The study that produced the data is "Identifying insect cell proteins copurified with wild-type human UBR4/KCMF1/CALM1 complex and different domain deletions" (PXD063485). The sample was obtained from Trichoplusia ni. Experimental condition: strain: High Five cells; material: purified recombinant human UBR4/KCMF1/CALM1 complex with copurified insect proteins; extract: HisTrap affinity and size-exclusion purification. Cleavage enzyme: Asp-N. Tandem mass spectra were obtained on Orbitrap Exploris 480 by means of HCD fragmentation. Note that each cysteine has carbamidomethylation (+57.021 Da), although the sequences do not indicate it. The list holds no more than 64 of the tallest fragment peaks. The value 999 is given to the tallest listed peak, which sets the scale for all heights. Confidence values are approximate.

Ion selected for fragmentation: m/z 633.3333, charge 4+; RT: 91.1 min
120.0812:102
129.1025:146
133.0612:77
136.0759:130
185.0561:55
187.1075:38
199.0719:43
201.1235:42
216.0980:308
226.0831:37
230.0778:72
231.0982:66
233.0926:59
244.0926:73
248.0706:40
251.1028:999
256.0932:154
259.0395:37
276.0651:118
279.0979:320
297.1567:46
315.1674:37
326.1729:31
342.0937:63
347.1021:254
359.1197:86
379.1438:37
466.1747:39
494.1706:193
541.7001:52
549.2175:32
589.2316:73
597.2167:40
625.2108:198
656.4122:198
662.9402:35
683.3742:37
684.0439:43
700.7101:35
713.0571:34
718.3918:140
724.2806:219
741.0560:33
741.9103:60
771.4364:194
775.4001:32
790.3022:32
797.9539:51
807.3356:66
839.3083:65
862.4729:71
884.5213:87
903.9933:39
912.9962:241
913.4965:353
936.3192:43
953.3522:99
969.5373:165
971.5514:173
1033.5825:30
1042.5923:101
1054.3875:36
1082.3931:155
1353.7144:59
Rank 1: DYVSQITELKSSHASLN[Deamidated]GRPTLL
Reliability: 0.99
Mods: deamidation on N17
Formula: C110H180N30O38
Theoretical neutral mass: 2529.3075 Da
Error: -1.3 ppm
Backbone bonds with an ion: 12 of 22
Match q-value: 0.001
Protein match: Pre-mRNA-splicing regulator female-lethal(2)D (LOC113505526, A0A7E5WU53)
Location: 104-126
Protein's organism: Trichoplusia ni
Measured neutral mass: 2529.304 Da
Marked peaks:
m/z 656.41: y6+
m/z 771.44: y7+
m/z 884.52: y8+
m/z 971.55: y9+
m/z 1042.59: y10+
m/z 1353.71: y13+
m/z 797.95: y15++
m/z 862.47: y16++
m/z 913.00: y17++
m/z 969.54: y18++
m/z 718.39: y20+++
m/z 279.10: b2+
m/z 903.99: y17-H2O++
m/z 251.10: a2+
m/z 187.11: VS internal
m/z 201.12: SL internal
m/z 216.10: SQ internal
m/z 231.10: TE internal
m/z 297.16: VSQ-H2O internal
m/z 315.17: VSQ internal
m/z 136.08: immonium Y
m/z 913.50: y17++ isotope